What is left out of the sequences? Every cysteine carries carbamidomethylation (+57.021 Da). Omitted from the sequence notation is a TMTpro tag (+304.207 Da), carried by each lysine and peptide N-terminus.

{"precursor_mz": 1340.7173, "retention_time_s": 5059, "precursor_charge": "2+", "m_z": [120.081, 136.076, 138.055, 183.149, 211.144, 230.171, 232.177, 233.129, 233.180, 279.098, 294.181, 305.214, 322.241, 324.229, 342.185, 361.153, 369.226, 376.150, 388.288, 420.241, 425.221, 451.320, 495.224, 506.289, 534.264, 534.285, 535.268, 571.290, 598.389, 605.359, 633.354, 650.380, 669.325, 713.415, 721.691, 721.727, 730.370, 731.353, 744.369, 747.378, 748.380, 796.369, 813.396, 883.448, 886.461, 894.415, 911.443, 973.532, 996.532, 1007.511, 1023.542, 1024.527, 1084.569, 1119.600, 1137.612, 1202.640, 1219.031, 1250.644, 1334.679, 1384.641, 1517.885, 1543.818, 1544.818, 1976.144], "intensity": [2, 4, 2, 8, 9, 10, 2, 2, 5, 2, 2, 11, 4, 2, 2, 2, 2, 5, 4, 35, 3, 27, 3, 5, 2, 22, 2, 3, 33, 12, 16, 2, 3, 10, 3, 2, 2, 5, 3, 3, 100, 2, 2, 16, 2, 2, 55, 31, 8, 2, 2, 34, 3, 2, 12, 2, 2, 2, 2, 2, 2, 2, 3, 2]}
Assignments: y1 451.320; y2 598.389; y3 713.415; y5 973.532; y7 1202.640; y10 1543.818; b1 420.241; b2 534.285; b3 633.354; b4 748.380; b5 911.443; b6 1024.527; b7 1137.612; y6-NH3 1084.569; b4-H2O 730.370; b4-NH3 731.353; b5-NH3 894.415; b7-H2O 1119.600; a2 506.289; a3 605.359; a5 883.448; a6 996.532; int LP-CO 183.149; int LP 211.144; int DY 279.098; int ILP 324.229; int PIM 342.185; int MTQ 361.153; int PYD 376.150; int PIMTQ 571.290; imm. F 120.081; imm. Y 136.076; tag ion 305.214; y10 M+1 1544.818
ID: DNVDYILPIMTQPYDFK
ID confidence: 99%
Mods: only the fixed ones; Formula: C112[13C]14H192N22[15N]4O35S; Monoisotopic mass: 2679.4115 Da; Error: +3.2 ppm; Matched intensity: 86%; Bond coverage: 12 of 16

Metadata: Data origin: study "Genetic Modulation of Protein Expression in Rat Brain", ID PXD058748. This one is from Rattus norvegicus. The enzyme used for digestion was trypsin. Fragmentation was carried out by HCD, with Orbitrap Fusion as the instrument.